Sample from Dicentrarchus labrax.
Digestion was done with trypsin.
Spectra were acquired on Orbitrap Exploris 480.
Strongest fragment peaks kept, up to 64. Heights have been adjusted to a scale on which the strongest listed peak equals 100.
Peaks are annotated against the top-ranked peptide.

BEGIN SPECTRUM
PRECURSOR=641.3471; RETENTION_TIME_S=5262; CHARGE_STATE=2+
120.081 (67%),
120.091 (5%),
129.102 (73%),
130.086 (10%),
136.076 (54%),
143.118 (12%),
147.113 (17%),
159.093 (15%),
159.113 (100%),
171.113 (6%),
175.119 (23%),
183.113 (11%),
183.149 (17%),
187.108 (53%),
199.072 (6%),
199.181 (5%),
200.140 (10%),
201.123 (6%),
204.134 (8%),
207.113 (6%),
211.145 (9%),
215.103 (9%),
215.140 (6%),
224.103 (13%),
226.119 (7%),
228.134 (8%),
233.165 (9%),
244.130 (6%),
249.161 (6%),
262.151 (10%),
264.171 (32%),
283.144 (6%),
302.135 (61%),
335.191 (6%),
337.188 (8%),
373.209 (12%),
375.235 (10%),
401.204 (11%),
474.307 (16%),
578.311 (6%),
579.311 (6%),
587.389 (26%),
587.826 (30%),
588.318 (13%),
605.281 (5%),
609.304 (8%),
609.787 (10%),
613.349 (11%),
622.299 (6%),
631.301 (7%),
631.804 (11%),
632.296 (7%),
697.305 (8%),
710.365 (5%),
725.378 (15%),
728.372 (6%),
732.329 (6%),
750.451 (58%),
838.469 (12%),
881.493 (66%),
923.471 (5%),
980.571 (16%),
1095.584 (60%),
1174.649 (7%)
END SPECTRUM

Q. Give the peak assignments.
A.
| m/z | ion |
|---|---|
| 175.12 | y1 |
| 262.15 | y2 |
| 375.24 | y3 |
| 474.31 | y4 |
| 587.39 | y5 |
| 750.45 | y6 |
| 881.49 | y7 |
| 1095.58 | y9 |
| 187.11 | b2 |
| 302.14 | b3 |
| 401.20 | b4 |
| 159.11 | a2 |
| 373.21 | a4 |
| 183.11 | internal-LS-H2O |
| 201.12 | internal-LS |
| 215.10 | internal-VD |
| 136.08 | imm. Y |

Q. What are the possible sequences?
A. {"SVDVMYLVLSR": "99%"}

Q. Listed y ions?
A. y1, y2, y3, y4, y5, y6, y7 and y9.

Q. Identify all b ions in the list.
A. b2, b3 and b4.

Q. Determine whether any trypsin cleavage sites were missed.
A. There are none.

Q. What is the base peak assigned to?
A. m/z 159.113: a2, the first 2 residues (SV), charge 1+, minus CO.